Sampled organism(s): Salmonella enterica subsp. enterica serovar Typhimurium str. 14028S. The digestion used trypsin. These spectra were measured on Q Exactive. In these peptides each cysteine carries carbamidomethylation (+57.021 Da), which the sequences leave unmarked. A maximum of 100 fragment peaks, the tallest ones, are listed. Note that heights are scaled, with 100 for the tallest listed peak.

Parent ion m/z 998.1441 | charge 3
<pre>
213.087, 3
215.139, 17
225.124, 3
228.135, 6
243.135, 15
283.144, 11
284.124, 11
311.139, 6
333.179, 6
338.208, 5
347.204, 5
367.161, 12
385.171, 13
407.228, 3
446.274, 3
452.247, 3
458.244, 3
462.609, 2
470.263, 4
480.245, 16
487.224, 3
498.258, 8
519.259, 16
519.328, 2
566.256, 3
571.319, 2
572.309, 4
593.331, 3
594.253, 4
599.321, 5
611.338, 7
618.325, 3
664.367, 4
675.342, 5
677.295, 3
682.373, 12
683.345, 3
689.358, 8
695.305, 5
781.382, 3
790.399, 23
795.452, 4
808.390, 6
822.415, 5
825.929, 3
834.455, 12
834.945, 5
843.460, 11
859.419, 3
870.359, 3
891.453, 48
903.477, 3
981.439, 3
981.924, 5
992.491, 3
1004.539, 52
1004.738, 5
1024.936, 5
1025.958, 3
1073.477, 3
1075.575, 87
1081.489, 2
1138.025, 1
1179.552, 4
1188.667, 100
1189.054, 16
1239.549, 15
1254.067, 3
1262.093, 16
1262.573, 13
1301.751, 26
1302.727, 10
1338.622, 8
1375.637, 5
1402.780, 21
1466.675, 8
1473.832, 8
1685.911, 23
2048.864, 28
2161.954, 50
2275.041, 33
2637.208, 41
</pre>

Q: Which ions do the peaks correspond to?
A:
215.139 a(2)
225.124 b(2)-H2O
243.135 b(2)
333.179 y(3)
338.208 b(3)-H2O
452.247 b(4)-H2O
470.263 b(4)
519.259 y(4)
599.321 b(5)-H2O
618.325 y(5)
675.342 y(6)
822.415 y(7)
981.439 y(16) 2+
1024.936 y(17) 2+
1081.489 y(18) 2+
1138.025 y(19) 2+
1179.552 b(20)-NH3 2+
1239.549 y(10)
1262.093 y(21) 2+
1338.622 y(11)
1375.637 y(23) 2+
1466.675 y(12)
2048.864 y(17)
2161.954 y(18)
2275.041 y(19)
2637.208 y(22)

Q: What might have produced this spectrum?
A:
- ELLNFTLLSDENHQVCEQFGVWGEK, confident, 99%
Further peaks fit a co-eluting peptide: YFPDATILALTTNEVTAR, 2+, precursor 998.52. Ions: b(2) 311.139, y(3) 347.204, y(4) 446.274, b(5) 594.253, y(6) 689.358, b(6) 695.305, b(7) 808.390, y(8) 891.453, y(9) 1004.539, y(10) 1075.575, y(11) 1188.667, y(12) 1301.751, y(14) 1473.832, y(16) 1685.911